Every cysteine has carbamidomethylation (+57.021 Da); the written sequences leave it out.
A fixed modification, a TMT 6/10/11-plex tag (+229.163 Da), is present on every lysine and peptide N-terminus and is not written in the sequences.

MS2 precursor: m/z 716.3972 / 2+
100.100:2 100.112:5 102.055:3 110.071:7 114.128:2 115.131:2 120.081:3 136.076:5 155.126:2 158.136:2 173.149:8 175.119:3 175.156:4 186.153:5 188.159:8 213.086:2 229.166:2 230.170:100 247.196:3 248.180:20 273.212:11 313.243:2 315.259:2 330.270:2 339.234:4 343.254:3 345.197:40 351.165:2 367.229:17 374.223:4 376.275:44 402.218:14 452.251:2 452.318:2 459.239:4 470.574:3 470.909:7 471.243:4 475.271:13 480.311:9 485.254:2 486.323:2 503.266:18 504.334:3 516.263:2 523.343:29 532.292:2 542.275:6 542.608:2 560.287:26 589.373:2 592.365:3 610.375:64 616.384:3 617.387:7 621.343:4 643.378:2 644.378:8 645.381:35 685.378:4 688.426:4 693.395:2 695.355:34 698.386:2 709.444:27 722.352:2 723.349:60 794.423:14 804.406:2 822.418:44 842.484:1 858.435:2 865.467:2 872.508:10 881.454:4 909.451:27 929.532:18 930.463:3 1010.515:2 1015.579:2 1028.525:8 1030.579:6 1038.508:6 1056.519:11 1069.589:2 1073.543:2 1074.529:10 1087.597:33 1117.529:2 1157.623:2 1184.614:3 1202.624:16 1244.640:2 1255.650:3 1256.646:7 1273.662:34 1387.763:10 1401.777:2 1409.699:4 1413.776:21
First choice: DGTGYVSFK
How sure: 99%
PTMs: only the fixed ones
Calculated mass: 1430.7811 Da
Mass error: -0.9 ppm
Matched intensity: 65%
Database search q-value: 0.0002
Neutral mass: 1430.780 Da
Peak labels: {"y1+": 376.275, "y2+": 523.343, "y3+": 610.375, "y4+": 709.444, "y5+": 872.508, "y6+": 929.532, "y7+": 1030.579, "y8+": 1087.597, "b1+": 345.197, "b2+": 402.218, "b3+": 503.266, "b4+": 560.287, "b5+": 723.349, "b6+": 822.418, "b7+": 909.451, "b8+": 1056.519, "y3-H2O+": 592.365, "y8-H2O+": 1069.589, "b3-H2O+": 485.254, "b4-H2O+": 542.275, "b6-H2O+": 804.406, "b8-H2O+": 1038.508, "a2+": 374.223, "a3+": 475.271, "a4+": 532.292, "a5+": 695.355, "a6+": 794.423, "a7+": 881.454, "a8+": 1028.525, "imm(F)": 120.081, "imm(Y)": 136.076, "whole tag": 230.170}

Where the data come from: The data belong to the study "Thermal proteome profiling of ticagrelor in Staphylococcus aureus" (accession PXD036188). The sample originates from Staphylococcus aureus. Two-dimensional thermal proteome profiling (temperature and ticagrelor concentration) was used to find proteins whose stability or abundance changes when Staphylococcus aureus lysate or live cells are exposed to the antiplatelet drug ticagrelor. This was part of a study of drug combinations in Gram-positive bacteria, where ticagrelor synergised with cationic antibiotics. Conditions of this sample: tmt mix: ticagrelor doses and temperatures (2D thermal proteome profiling). Digestion protease: trypsin. For these measurements the instrument was Q Exactive.